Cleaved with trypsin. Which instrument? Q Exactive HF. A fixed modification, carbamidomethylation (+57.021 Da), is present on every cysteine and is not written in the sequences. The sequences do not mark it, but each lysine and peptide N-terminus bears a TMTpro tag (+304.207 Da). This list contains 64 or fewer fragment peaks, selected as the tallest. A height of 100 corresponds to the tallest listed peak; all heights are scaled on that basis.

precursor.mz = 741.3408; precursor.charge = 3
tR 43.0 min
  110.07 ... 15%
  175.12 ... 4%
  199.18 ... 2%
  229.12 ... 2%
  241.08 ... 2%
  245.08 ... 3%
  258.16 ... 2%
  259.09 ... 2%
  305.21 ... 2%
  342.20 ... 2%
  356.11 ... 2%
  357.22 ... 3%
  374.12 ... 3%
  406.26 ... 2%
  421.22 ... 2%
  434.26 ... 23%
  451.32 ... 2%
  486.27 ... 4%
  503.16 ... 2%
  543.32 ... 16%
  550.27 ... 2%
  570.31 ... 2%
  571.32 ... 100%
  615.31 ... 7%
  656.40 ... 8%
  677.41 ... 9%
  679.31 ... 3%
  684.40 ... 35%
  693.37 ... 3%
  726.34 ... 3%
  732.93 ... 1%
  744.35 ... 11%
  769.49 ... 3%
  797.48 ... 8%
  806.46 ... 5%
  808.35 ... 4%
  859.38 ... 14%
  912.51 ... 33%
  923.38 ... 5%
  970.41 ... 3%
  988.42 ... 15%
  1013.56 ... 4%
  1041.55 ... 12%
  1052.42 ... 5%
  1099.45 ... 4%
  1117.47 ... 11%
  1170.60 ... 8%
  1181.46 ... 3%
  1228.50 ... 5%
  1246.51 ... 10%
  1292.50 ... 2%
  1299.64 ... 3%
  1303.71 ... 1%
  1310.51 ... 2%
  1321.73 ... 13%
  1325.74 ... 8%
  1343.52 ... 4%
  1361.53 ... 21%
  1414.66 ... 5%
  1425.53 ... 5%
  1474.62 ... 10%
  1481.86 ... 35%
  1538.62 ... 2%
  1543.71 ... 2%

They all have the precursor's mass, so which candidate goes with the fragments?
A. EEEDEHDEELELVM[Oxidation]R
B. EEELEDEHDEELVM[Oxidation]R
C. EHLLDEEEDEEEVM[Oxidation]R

It's C: EHLLDEEEDEEEVM[Oxidation]R.

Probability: 0.99
Annotated peaks: 110.07 H immonium, 175.12 y1+, 229.12 internal LD, 241.08 internal EE-H2O, 245.08 internal DE, 258.16 y2-CH4SO+, 259.09 internal EE, 305.21 cleaved tag, 342.20 internal LLD, 356.11 internal DEE-H2O, 357.22 y3-CH4SO+, 374.12 internal DEE, 406.26 a1+, 421.22 y3+, 434.26 b1+, 486.27 y4-CH4SO+, 503.16 internal DEEE, 543.32 a2+, 550.27 y4+, 571.32 b2+, 615.31 y5-CH4SO+, 656.40 a3+, 679.31 y5+, 684.40 b3+, 744.35 y6-CH4SO+, 769.49 a4+, 797.48 b4+, 808.35 y6+, 859.38 y7-CH4SO+, 912.51 b5+, 923.38 y7+, 988.42 y8-CH4SO+, 1013.56 a6+, 1041.55 b6+, 1052.42 y8+, 1117.47 y9-CH4SO+, 1170.60 b7+, 1181.46 y9+, 1246.51 y10-CH4SO+, 1292.50 y10-H2O+, 1299.64 b8+, 1310.51 y10+, 1361.53 y11-CH4SO+, 1414.66 b9+, 1425.53 y11+, 1474.62 y12-CH4SO+, 1538.62 y12+, 1543.71 b10+